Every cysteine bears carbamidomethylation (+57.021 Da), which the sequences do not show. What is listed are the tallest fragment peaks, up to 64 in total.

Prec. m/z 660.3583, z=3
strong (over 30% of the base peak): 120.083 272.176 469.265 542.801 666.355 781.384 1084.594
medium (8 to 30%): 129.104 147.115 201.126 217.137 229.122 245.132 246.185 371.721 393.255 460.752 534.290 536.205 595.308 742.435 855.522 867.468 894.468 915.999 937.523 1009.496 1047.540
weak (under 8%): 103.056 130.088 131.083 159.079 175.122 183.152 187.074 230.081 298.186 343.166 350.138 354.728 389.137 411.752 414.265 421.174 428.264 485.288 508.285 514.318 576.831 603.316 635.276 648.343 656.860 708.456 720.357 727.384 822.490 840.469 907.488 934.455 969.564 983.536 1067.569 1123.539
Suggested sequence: FPIRVELNDLDASDFVK picked at isotope +1
Confidence: 0.90
Other contenders: -
PTMs: none
Calculated mass: 1977.0207 Da
Explained intensity: 71%
Cleavages seen: 13 of 16
Measured neutral mass: 1978.053 Da (M+1 peak)
Matched peaks:
Imm-F	120.08
y7	781.38
b9(2+)	542.80
b9	1084.59
y6	666.36
b6	742.44
y8	894.47
y16(2+)	916.00
y1	147.12
a2	217.14
b7	855.52
int(VE-CO)	201.13
y3	393.26
y9	1009.50
y15(2+)	867.47
y2	246.19
int(VE)	229.12
b2	245.13
b9-NH3(2+)	534.29
y1-H2O	129.10
b6(2+)	371.72
y1-NH3	130.09
b8	969.56
int(ND)	230.08
y4	508.29
int(LND)	343.17
int(DASD)	389.14
int(AS)	159.08
y10	1123.54
b8(2+)	485.29
y16-NH3(2+)	907.49
y6-H2O	648.34
int(SDF)	350.14
b13-NH3(2+)	727.38
b11(2+)	656.86
int(AS-CO)	131.08
b4	514.32
b7(2+)	428.26
b9-NH3	1067.57
int(DA)	187.07

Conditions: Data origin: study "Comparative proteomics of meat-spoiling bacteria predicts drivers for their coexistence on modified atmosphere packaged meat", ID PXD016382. Experimental condition: material: bacterial cells; medium: meat simulation medium; time: exponential growth phase. Protein cleavage by trypsin. Mass spectrometer: Q Exactive HF-X. Fragmentation method: HCD.